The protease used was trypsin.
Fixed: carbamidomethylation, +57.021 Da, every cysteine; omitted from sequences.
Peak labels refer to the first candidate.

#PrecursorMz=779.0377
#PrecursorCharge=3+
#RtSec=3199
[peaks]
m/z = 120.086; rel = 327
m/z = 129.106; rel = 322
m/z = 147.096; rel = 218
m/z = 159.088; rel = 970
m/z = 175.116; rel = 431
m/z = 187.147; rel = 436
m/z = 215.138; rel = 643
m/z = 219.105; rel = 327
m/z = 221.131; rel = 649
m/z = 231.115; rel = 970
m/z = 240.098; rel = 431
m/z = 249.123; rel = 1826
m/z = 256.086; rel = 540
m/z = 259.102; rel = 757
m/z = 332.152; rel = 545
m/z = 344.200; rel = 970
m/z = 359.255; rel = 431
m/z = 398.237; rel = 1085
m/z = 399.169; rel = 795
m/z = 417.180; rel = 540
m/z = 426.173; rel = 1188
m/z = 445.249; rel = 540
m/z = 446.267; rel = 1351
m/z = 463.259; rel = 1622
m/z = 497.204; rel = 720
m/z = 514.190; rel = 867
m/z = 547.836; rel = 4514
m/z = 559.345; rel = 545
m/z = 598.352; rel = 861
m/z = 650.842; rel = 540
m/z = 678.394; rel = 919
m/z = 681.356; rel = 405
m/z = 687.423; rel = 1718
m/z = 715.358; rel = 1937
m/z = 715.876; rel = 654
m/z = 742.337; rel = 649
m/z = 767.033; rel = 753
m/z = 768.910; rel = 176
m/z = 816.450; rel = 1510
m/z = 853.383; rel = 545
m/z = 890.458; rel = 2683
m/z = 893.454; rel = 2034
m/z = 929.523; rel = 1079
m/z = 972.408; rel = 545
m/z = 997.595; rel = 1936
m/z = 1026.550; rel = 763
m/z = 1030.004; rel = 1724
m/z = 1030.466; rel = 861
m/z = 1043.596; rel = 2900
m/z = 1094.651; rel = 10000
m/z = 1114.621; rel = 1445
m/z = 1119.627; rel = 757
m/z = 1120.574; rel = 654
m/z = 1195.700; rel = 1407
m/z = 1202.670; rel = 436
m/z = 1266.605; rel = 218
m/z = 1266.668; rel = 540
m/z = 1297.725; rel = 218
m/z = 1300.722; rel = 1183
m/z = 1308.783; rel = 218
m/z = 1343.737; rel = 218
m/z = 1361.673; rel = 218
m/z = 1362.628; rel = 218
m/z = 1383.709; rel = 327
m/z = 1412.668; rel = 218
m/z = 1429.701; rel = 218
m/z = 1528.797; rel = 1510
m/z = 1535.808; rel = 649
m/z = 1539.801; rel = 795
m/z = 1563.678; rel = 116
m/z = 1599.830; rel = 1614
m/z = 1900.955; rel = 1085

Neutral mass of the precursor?
2334.091 Da. Working: subtract the proton mass 1.00728 from the m/z, then multiply by 3.

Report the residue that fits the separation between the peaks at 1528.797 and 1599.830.
Observed 71.033, residue mass 71.037, matched to alanine (A).

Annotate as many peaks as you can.
175.116 y1
249.123 a2
417.180 b4-18
678.394 y6
715.358 y12(2+)
890.458 y8
893.454 y15(2+)
1030.004 y18(2+)
1119.627 y10
1266.668 y11
1412.668 y12-17
1429.701 y12
1528.797 y13
1599.830 y14
1900.955 y16

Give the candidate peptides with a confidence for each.
  EFGTDWAVYM(ox)TKPDGTFVVR | 0.99

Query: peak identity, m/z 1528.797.
m/z 1528.797 = y13; the last 13 residues (VYMTKPDGTFVVR), charge 1+.

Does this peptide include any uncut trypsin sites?
Missed cleavages: none.

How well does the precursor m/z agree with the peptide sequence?
The mass error is -3.3 ppm, as the calculated m/z is 779.0403.

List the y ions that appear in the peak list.
y1, y6, y8, y10, y11, y12, y13, y14, y15, y16 and y18.